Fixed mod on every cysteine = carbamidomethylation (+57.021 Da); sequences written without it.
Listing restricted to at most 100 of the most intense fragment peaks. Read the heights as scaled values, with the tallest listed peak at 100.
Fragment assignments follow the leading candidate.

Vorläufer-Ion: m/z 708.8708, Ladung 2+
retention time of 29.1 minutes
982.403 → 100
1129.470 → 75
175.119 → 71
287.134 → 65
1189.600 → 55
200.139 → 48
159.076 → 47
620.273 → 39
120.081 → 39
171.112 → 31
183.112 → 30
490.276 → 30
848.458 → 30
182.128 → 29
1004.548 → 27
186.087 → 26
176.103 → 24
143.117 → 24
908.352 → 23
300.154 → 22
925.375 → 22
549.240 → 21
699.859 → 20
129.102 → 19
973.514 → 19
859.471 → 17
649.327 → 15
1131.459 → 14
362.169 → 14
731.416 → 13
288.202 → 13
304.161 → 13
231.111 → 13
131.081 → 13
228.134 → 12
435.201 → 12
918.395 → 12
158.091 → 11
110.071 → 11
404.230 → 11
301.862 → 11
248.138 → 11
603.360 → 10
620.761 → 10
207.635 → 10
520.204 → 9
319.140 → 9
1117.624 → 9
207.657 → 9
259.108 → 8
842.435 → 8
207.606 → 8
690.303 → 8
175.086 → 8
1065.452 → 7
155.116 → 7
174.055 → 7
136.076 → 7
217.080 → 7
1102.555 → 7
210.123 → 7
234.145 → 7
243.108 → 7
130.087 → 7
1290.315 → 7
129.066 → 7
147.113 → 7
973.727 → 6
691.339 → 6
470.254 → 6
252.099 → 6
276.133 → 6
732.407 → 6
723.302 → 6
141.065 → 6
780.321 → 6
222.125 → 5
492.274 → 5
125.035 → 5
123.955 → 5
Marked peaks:
* 175.119 = y1
* 288.202 = y2
* 490.276 = y3
* 603.360 = y4
* 731.416 = y5
* 859.471 = y6
* 973.514 = y7
* 1102.555 = y8
* 1189.600 = y9
* 228.134 = b2
* 158.091 = y1-NH3
* 210.123 = b2-H2O
* 200.139 = a2
* 699.859 = prec-H2O++
Candidate sequences:
1) QVSENQQIW[Oxidation]LR (prob. 0.90)
Intensity explained: 23%; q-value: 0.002; Residues whose order the peaks leave open: Q1-V2

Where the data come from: Proteins were proteolysed with trypsin. Fragmentation was carried out by HCD, with Q Exactive as the instrument.